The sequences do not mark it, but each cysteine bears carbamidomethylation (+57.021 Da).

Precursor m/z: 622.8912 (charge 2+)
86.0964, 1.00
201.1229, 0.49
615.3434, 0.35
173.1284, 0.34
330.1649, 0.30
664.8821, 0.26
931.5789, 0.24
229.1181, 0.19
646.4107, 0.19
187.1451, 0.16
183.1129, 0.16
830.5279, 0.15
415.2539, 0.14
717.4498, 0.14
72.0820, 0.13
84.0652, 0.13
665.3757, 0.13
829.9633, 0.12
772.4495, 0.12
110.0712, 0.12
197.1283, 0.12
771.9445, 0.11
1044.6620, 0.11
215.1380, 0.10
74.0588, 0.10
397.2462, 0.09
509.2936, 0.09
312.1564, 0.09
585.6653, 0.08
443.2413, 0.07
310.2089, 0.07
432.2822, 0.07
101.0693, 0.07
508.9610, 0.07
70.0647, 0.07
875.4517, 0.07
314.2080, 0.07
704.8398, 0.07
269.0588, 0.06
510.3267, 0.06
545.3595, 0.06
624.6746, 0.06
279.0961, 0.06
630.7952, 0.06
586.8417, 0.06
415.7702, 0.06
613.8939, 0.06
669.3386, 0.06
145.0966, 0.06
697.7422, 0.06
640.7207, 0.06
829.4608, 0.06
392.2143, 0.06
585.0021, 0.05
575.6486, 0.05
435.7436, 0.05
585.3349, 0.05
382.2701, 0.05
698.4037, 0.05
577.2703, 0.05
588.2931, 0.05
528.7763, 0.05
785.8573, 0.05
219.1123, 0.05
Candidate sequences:
1) SLITLATLTALK, probability 0.99
Mods: none; Molecular formula: C57H105N13O17; Precursor mass error: -5.9 ppm; Cleavages seen: 7 of 11; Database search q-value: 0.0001; Protein: Carboxymuconolactone decarboxylase family protein (HU747_07245, A0ABR6V4T6); Organism: Pseudomonas taiwanensis; Observed mass: 1243.768 Da
Fragment matches:
86.0964, 1.00 <Imm-L/I>
201.1229, 0.49 <b2>
615.3434, 0.35 <?>
173.1284, 0.34 <a2>
330.1649, 0.30 <?>
664.8821, 0.26 <?>
931.5789, 0.24 <y9>
229.1181, 0.19 <?>
646.4107, 0.19 <y6>
187.1451, 0.16 <int. IT-CO>
183.1129, 0.16 <b2-H2O>
830.5279, 0.15 <y8>
415.2539, 0.14 <b4>
717.4498, 0.14 <y7>
72.0820, 0.13 <?>
84.0652, 0.13 <?>
665.3757, 0.13 <?>
829.9633, 0.12 <?>
772.4495, 0.12 <?>
110.0712, 0.12 <?>
197.1283, 0.12 <int. IT-H2O>
771.9445, 0.11 <?>
1044.6620, 0.11 <y10>
215.1380, 0.10 <int. IT>
74.0588, 0.10 <Imm-T>
397.2462, 0.09 <b4-H2O>
509.2936, 0.09 <?>
312.1564, 0.09 <?>
585.6653, 0.08 <?>
443.2413, 0.07 <?>
310.2089, 0.07 <?>
432.2822, 0.07 <y4>
101.0693, 0.07 <?>
508.9610, 0.07 <?>
70.0647, 0.07 <?>
875.4517, 0.07 <?>
314.2080, 0.07 <b3>
704.8398, 0.07 <?>
269.0588, 0.06 <?>
510.3267, 0.06 <b5-H2O>
545.3595, 0.06 <y5>
624.6746, 0.06 <?>
279.0961, 0.06 <?>
630.7952, 0.06 <?>
586.8417, 0.06 <?>
415.7702, 0.06 <y8++>
613.8939, 0.06 <p-H2O++>
669.3386, 0.06 <?>
145.0966, 0.06 <?>
697.7422, 0.06 <?>
640.7207, 0.06 <?>
829.4608, 0.06 <?>
392.2143, 0.06 <?>
585.0021, 0.05 <?>
575.6486, 0.05 <?>
435.7436, 0.05 <?>
585.3349, 0.05 <?>
382.2701, 0.05 <?>
698.4037, 0.05 <?>
577.2703, 0.05 <?>
588.2931, 0.05 <?>
528.7763, 0.05 <?>
785.8573, 0.05 <?>
219.1123, 0.05 <?>

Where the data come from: This one is from Pseudomonas taiwanensis. Conditions of this sample: strain: VLB120; material: cells. The sample was digested using trypsin. The experiment used 6550 iFunnel Q-TOF LC/MS as its mass spectrometer.